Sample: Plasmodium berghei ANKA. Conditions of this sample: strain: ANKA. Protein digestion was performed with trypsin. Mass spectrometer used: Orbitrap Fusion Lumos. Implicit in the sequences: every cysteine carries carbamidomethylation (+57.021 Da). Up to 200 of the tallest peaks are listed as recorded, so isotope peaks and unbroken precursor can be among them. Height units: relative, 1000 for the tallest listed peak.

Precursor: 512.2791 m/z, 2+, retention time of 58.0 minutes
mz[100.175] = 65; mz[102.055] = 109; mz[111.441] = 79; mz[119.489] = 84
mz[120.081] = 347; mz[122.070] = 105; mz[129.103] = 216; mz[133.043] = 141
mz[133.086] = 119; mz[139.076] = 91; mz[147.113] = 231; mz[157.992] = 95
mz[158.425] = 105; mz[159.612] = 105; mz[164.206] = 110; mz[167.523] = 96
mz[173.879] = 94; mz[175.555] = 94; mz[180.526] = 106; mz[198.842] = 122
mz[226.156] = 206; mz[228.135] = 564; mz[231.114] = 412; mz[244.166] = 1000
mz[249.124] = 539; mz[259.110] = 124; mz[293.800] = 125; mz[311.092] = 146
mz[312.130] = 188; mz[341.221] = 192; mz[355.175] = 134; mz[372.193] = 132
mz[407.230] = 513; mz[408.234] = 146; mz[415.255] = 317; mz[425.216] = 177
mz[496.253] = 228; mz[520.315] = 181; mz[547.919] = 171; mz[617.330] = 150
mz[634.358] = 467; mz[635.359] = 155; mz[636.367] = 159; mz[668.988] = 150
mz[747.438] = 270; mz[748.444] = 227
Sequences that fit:
  EFLNIYPK	99%
Molecular formula: C50H74N10O13; Theoretical neutral mass: 1022.5437 Da; Precursor mass error: -0.0 ppm; Share of listed intensity explained: 60%; Backbone bonds with an ion: 6 of 7; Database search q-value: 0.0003; Source protein: Uncharacterized protein (PBANKA_1308000, A0A509AN02); Residues: 455-462; Order not shown by the fragments: E1-F2
Assignments:
- a1, 102.055
- immonium F, 120.081
- y1-H2O, 129.103
- y1, 147.113
- y2-H2O, 226.156
- internal LN, 228.135
- y2, 244.166
- a2, 249.124
- b2-H2O, 259.110
- internal LNI, 341.221
- b3-H2O, 372.193
- y3, 407.230
- y3 isotope, 408.234
- y4, 520.315
- b5, 617.330
- y5, 634.358
- y5 isotope, 635.359
- y6, 747.438
- y6 isotope, 748.444